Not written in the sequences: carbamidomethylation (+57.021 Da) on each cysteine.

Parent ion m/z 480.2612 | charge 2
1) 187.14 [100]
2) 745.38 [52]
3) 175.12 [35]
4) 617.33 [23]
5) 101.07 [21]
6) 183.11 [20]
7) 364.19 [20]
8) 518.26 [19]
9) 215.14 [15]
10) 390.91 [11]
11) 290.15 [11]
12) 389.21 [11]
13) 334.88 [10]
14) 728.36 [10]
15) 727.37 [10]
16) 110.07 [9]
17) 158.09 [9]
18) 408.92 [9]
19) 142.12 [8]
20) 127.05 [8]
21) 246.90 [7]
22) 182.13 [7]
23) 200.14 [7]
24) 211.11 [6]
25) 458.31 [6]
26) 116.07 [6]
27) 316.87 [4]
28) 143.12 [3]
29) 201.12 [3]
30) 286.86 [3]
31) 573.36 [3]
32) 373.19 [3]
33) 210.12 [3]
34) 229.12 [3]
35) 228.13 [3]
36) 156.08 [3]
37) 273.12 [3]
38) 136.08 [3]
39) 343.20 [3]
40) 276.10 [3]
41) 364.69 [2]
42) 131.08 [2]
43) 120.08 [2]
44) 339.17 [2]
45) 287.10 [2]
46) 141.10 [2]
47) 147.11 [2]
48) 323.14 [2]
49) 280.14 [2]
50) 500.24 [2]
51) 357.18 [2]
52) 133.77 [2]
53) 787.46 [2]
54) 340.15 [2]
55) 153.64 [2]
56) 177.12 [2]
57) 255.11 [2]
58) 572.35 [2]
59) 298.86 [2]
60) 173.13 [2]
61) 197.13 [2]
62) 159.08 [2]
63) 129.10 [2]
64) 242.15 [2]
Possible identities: {"TIQVEVDR": 0.99}
Modified residues: none | Explained intensity: 70% | Cleavages seen: 6 of 7 | Protein's organism: Brugia malayi
What each peak is:
101.07  imm(Q)
158.09  y(1)-NH3
175.12  y(1)
187.14  a(2)
197.13  b(2)-H2O
200.14  int(QV-CO)
201.12  int(VE-CO)
211.11  int(VE-H2O)
215.14  b(2)
228.13  int(QV)
229.12  int(VE)
242.15  int(IQ)
273.12  y(2)-NH3
290.15  y(2)
339.17  int(QVE-H2O)
343.20  b(3)
357.18  int(QVE)
364.19  y(6)-H2O++
364.69  y(6)-NH3++
373.19  y(6)++
389.21  y(3)
500.24  y(4)-H2O
518.26  y(4)
617.33  y(5)
727.37  y(6)-H2O
728.36  y(6)-NH3
745.38  y(6)

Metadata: The sample was taken from Brugia malayi. Sample details: material: whole worms; time: adult female; treatment: PNGase F deglycosylation in 18O water; extract: total tryptic peptides (no enrichment). The enzyme used for digestion was trypsin. MS instrument: Q Exactive | fragmentation: HCD.